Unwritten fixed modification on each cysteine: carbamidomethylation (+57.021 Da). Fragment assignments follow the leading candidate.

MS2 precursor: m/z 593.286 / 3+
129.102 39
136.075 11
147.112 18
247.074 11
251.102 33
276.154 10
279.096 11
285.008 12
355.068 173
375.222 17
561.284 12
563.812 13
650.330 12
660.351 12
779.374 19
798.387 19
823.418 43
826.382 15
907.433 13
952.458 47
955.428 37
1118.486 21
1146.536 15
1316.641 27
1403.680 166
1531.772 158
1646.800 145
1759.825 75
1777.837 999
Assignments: 147.112 (y1 +K) | 276.154 (y2 +E) | 375.222 (y3 +V) | 561.284 (y5 +AD) | 660.351 (y6 +V) | 823.418 (y7 +Y) | 952.458 (y8 +E) | 1146.536 (y10 +GH) | 1316.641 (y12 +AV) | 1403.680 (y13 +S) | 1531.772 (y14 +K) | 1646.800 (y15 +D) | 247.074 (b2 +MD) | 826.382 (b8) | 955.428 (b9 +E) | 1118.486 (b10 +Y) | 129.102 (y1-H2O) | 798.387 (a8) | 1777.837 (precursor) | 136.075 (imm(Y))
Matches:
1. MDKSAVGHEYVADVEK: 0.99
Molecular formula: C76H120N20O27S
Matched intensity: 83%
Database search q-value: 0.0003
Organism: Mus musculus

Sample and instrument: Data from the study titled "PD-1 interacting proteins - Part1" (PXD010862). The biological source of the sample is Mus musculus. Conditions of this sample: material: CD4+ effector T cells; extract: Strep-Tactin affinity purification of PD-1 complexes. The digesting enzyme was trypsin. Acquisition was done on Orbitrap Fusion Lumos. Fragment peaks have been charge-reduced to 1+ wherever their charge could be determined.